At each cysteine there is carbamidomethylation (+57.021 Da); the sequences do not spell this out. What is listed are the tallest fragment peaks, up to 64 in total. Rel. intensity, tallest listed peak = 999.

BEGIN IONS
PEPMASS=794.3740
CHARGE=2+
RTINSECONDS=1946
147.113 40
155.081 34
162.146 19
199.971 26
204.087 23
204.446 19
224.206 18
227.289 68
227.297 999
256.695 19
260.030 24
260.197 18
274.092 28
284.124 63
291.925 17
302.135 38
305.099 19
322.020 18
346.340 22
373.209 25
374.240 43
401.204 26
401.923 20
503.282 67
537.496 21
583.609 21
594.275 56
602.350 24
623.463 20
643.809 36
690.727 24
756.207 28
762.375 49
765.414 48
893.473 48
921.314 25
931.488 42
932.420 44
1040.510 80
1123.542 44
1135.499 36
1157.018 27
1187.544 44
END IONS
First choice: ATEVM(ox)M(ox)QYVENLK, 99%
Mods: oxidation on M5 and oxidation on M6 | Error: +0.9 ppm | Intensity explained: 32% | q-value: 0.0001 | Protein: Inositol 1,4,5-triphosphate receptor associated 1 (IRAG1, Q9Y6F6) | Position in protein: 624-636 | Organism: Homo sapiens | Order not shown by the fragments: A1-E3
Annotation: {"y1": 147.113, "y2": 260.197, "y3": 374.240, "y4": 503.282, "y5": 602.350, "y6": 765.414, "y7": 893.473, "y8": 1040.510, "y9": 1187.544, "y9^2": 594.275, "y10^2": 643.809, "b3": 302.135, "b4": 401.204, "y9-64": 1123.542, "b2-18": 155.081, "b3-18": 284.124, "a4": 373.209, "prec-64^2": 762.375}

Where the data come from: Sampled organism(s): Homo sapiens. Protein cleavage by trypsin. How were the spectra acquired? On Orbitrap Exploris 480, using HCD.